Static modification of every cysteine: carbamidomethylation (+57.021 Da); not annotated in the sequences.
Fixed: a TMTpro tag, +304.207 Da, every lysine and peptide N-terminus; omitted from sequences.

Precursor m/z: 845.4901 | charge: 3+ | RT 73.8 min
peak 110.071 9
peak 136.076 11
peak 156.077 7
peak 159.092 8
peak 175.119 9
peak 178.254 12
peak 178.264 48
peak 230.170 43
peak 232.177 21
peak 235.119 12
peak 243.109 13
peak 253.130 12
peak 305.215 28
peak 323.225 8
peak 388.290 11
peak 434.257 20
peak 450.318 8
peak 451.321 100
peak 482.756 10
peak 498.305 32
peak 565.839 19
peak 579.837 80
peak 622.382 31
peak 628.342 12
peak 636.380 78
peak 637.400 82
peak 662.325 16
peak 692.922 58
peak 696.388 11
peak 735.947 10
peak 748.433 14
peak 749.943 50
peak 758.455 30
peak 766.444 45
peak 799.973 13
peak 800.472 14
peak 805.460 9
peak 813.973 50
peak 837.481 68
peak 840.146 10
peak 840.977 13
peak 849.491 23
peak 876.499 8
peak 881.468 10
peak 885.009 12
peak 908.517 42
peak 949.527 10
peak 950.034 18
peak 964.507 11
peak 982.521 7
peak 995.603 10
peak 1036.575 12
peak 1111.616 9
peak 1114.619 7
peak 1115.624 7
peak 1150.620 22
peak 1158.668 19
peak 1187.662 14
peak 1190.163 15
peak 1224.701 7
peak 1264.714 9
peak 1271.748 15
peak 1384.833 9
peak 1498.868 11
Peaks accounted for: [(451.321, "y_1 +K"), (637.400, "y_2 +W"), (766.444, "y_3 +E"), (837.481, "y_4 +A"), (908.517, "y_5 +A"), (1036.575, "y_6 +Q"), (1150.620, "y_7 +N"), (434.257, "b_1 +E"), (995.603, "b_3 +KE"), (498.305, "b_3++"), (1158.668, "b_4 +Y"), (579.837, "b_4++"), (1271.748, "b_5 +L"), (636.380, "b_5++"), (1384.833, "b_6 +L"), (692.922, "b_6++"), (1498.868, "b_7 +N"), (749.943, "b_7++"), (813.973, "b_8++ +Q"), (849.491, "b_9++ +A"), (885.009, "b_10++ +A"), (949.527, "b_11++ +E"), (748.433, "y_3-H2O"), (805.460, "b_8-NH3++"), (840.977, "b_9-NH3++"), (876.499, "b_10-NH3++"), (243.109, "internal NQ"), (136.076, "imm. Y"), (159.092, "imm. W"), (305.215, "intact tag"), (950.034, "b_11++ isotope")]
Candidates, best first:
1) EKEYLLNQAAEWK (99%)
Modifications: only the fixed ones | Error: +4.8 ppm | Bond coverage: 11 of 12 | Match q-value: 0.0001 | Protein's organism: Mus musculus | Observed mass: 2533.448 Da | Residues the ladder does not order: K2-E3

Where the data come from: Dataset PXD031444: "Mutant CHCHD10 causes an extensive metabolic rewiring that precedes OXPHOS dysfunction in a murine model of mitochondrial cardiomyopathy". Sample: Mus musculus. The sample: material: heart. The protein sample was treated with trypsin for digestion. Mass spectrometer Orbitrap Fusion Lumos, fragmentation HCD.